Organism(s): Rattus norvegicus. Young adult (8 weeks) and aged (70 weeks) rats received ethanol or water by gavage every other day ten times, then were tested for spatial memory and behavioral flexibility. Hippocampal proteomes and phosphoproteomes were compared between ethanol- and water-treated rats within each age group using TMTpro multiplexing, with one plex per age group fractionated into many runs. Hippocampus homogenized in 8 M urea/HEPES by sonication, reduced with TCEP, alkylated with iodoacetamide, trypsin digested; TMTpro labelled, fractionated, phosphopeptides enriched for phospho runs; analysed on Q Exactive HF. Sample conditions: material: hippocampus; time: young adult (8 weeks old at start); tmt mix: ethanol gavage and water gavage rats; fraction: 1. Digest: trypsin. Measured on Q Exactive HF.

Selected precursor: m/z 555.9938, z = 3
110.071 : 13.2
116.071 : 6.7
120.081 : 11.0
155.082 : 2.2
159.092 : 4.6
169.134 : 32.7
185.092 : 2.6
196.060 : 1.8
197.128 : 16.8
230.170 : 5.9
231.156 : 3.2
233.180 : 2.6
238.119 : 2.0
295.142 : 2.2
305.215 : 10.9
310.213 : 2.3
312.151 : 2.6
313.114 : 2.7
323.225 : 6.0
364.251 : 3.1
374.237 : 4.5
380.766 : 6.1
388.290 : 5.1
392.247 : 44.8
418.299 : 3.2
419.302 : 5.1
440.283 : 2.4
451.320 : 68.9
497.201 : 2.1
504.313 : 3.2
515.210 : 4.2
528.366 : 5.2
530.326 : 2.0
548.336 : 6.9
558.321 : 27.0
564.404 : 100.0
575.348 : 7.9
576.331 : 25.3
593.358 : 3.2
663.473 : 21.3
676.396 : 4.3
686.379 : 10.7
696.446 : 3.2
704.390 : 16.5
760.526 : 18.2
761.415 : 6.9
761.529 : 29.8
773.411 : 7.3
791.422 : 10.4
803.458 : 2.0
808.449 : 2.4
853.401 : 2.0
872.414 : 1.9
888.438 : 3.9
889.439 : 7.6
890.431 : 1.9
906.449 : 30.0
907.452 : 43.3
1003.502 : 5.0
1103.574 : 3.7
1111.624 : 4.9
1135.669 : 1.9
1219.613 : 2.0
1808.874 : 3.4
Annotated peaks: {"451.320": "y1", "564.404": "y2", "663.473": "y3", "760.526": "y4", "380.766": "y4++", "392.247": "b1", "576.331": "b3", "704.390": "b4", "791.422": "b5", "906.449": "b6", "1003.502": "b7", "558.321": "b3-H2O", "686.379": "b4-H2O", "773.411": "b5-H2O", "888.438": "b6-H2O", "364.251": "a1", "548.336": "a3", "676.396": "a4", "169.134": "internal-PV-CO", "185.092": "internal-PS", "197.128": "internal-PV", "310.213": "internal-PVL", "515.210": "internal-PSQSD", "305.215": "tag ion"}
Likeliest peptide: (tmtpro)-SPSQSDPVLK(tmtpro) (near certain, 99%)
Modified residues: a TMTpro tag on the N-terminus and a TMTpro tag on K10
Elemental formula: C61[13C]14H126N14[15N]4O23
Theoretical neutral mass: 1664.9594 Da
Bonds covered: 8 of 9
Residues the ladder does not order: P2-S3